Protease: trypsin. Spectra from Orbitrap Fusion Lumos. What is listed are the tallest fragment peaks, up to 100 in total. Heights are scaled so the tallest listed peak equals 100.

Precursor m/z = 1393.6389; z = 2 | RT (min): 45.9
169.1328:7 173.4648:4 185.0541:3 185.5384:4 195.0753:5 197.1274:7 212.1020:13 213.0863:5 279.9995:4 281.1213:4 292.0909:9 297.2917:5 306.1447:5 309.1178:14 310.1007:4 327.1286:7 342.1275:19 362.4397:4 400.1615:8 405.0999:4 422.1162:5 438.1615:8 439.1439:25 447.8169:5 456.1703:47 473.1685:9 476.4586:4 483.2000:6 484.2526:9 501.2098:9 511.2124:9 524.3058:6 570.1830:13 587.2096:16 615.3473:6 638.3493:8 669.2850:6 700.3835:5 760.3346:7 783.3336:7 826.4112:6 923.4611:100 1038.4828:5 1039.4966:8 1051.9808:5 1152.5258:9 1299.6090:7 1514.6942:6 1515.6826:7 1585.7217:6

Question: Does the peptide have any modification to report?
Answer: Negative.

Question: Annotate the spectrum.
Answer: 524.3058 is y(4)+, 638.3493 is y(5)+, 826.4112 is y(7)+, 923.4611 is y(8)+, 1038.4828 is y(9)+, 1152.5258 is y(10)+, 1299.6090 is y(11)+, 1514.6942 is y(13)+, 1585.7217 is y(14)+, 212.1020 is b(2)+, 327.1286 is b(3)+, 456.1703 is b(4)+, 587.2096 is b(5)+, 783.3336 is b(7)+, 195.0753 is b(2)-NH3+, 309.1178 is b(3)-H2O+, 310.1007 is b(3)-NH3+, 438.1615 is b(4)-H2O+, 439.1439 is b(4)-NH3+, 570.1830 is b(5)-NH3+, 169.1328 is internal-PV-CO, 197.1274 is internal-PV, 213.0863 is internal-PD, 306.1447 is internal-FGT, 342.1275 is internal-PDE, 400.1615 is internal-PGMN, 473.1685 is internal-PDEM, 501.2098 is internal-PGMNT, 615.3473 is internal-PVFGTI, 669.2850 is internal-PDEMPV

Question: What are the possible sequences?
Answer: NPDEMPVFGTIASQFNDPGMNTLYK
Est. probability: 99%
Next best: n/a

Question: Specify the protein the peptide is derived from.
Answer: Fused isobutyryl-CoA mutase (icmF, A5FHG1), residues 371 to 395.

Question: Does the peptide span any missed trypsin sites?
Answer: The peptide contains none.

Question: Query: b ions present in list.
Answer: b2, b3, b4, b5 and b7.

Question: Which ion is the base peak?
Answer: The ion y(8)+ accounts for m/z 923.4611: the last 8 residues (PGMNTLYK), charge 1+.